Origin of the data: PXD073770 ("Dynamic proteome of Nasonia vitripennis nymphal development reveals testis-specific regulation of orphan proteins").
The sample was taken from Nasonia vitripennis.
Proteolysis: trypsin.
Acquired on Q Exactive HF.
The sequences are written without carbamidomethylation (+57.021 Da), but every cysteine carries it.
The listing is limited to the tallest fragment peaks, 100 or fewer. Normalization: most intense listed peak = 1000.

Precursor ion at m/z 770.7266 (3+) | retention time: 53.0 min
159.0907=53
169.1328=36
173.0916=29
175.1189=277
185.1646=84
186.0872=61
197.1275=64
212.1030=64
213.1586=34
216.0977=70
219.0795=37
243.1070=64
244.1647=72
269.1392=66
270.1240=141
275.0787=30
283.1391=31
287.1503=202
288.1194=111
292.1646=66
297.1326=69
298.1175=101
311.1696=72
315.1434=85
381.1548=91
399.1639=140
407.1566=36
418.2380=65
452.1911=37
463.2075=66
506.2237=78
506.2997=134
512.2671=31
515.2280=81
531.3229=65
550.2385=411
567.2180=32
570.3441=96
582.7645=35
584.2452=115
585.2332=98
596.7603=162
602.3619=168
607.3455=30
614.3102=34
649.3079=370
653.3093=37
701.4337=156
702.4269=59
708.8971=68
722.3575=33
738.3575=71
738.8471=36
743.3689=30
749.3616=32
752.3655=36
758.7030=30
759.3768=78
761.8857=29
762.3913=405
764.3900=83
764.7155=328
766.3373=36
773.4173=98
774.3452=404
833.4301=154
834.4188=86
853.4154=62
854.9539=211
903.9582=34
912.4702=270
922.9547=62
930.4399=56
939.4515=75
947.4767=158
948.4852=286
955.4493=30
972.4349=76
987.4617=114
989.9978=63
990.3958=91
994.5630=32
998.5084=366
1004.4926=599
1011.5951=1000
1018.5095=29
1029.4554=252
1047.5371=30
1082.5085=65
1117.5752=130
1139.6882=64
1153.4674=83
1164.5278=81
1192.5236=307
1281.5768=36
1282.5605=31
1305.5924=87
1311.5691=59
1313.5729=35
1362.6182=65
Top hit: QWTADYENYKPNVVAIKDR
Conf.: 90%
Elemental formula: C104H156N28O32; Mass error: +6.0 ppm; Intensity explained: 41%; Cleavages seen: 12 of 18; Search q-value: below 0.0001; Protein's organism: Nasonia vitripennis
Assigned peaks:
175.12 y1
418.24 y3
531.32 y4
602.36 y5
701.43 y6
1011.60 y9
506.30 y9++
1139.69 y10
570.34 y10++
708.90 y12++
773.42 y13++
854.95 y14++
912.47 y15++
998.51 y17++
315.14 b2
994.56 y9-NH3
903.96 y15-NH3++
990.00 y17-NH3++
297.13 b2-H2O
298.12 b2-NH3
399.16 b3-NH3
584.25 b5-H2O
585.23 b5-NH3
990.40 b8-H2O
1153.47 b9-H2O
287.15 a2
764.72 p-H2O+++
288.12 internal TAD
311.17 internal PNV
407.16 internal YEN
159.09 imm W